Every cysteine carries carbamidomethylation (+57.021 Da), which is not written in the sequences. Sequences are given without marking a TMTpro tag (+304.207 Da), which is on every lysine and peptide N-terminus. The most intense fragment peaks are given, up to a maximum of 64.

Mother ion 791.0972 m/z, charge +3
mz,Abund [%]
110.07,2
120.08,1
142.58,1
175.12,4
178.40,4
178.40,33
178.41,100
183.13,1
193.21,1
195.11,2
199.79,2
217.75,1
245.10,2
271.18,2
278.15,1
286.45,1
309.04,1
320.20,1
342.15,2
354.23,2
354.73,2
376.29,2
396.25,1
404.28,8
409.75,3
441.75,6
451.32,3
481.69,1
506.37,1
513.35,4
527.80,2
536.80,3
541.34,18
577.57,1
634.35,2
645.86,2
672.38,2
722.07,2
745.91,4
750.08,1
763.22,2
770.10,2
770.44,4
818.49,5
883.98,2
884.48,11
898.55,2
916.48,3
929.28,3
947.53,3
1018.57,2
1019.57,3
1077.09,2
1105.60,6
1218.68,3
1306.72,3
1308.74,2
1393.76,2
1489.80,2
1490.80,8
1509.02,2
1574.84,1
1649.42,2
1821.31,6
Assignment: VHPPM(ox)PSSLSAEAQAFLLR (almost certain, 99%)
Modified residues: oxidation on M5; Elemental formula: C100[13C]7H172N26[15N]2O30S; Calculated monoisotopic mass: 2370.2690 Da; Precursor error: +0.3 ppm; Share of listed intensity explained: 24%; Bond coverage: 9 of 18; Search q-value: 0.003; Source protein: Mitogen-activated protein kinase kinase kinase 6 (MAP3K6, O95382)
Peak assignments:
* 110.07 = immonium H
* 120.08 = immonium F
* 175.12 = y1
* 271.18 = b2++
* 342.15 = internal PPM(ox)
* 376.29 = a1
* 404.28 = b1
* 409.75 = y7++
* 441.75 = b5++
* 513.35 = a2
* 541.34 = b2
* 818.49 = y7
* 947.53 = y8
* 1018.57 = y9
* 1019.57 = y9 isotope
* 1105.60 = y10
* 1218.68 = y11
* 1489.80 = y14

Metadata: The biological source of the sample is Homo sapiens. The peptides come from proteins digested with trypsin. The measurements used Orbitrap Fusion Lumos as the mass spectrometer and HCD for fragmentation.